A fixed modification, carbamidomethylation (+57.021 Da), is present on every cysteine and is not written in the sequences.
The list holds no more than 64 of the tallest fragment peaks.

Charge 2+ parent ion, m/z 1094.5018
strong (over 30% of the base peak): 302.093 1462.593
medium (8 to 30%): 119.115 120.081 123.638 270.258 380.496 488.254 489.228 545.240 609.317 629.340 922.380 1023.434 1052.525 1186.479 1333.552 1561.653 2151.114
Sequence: SETPVLVEFYTSWCGPCR [90%]
Elemental formula: C97H142N24O30S2
Calculated mass: 2186.9765 Da
Error: +5.7 ppm
Ions assigned:
ion	m/z
immonium F	120.08
y4	489.23
b6-H2O	609.32
y7	922.38
y9	1186.48
y10	1333.55
y11	1462.59
y12	1561.65

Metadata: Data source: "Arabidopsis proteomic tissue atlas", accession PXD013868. Biological source: Arabidopsis thaliana. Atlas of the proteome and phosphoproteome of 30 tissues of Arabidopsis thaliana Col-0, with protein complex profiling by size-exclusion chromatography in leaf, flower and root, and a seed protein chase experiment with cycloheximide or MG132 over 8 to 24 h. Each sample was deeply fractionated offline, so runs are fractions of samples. Sample details: strain: Columbia-0; genotype: wild type. The proteins were cleaved with trypsin. Spectra were acquired by HCD fragmentation; the instrument was Q Exactive HF.